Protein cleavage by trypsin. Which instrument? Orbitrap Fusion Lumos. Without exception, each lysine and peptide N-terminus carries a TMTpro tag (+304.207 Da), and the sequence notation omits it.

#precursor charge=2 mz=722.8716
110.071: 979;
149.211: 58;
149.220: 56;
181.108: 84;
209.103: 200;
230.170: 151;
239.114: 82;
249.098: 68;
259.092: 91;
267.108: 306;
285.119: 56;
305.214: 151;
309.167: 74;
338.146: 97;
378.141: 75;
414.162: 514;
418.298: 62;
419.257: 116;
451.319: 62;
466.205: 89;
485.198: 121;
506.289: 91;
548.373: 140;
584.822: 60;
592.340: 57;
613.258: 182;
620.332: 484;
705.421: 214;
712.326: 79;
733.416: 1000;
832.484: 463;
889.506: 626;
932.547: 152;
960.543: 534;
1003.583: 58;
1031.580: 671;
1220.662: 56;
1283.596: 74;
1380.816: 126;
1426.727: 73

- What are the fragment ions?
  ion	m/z
y3	414.162
y4	485.198
y6	613.258
y7	712.326
b1	419.257
b2	506.289
b3	620.332
b4	733.416
b5	832.484
b6	889.506
b7	960.543
b8	1031.580
b9 2+	584.822
y2-H2O	259.092
a3	592.340
a4	705.421
a7	932.547
a8	1003.583
AH-CO internal	181.108
AH internal	209.103
HE-CO internal	239.114
HE-H2O internal	249.098
HE internal	267.108
AHE internal	338.146
imm. H	110.071
whole tag	305.214

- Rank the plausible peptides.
  NSNLVGAAHEE, secure

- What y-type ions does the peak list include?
  y3, y4, y6 and y7.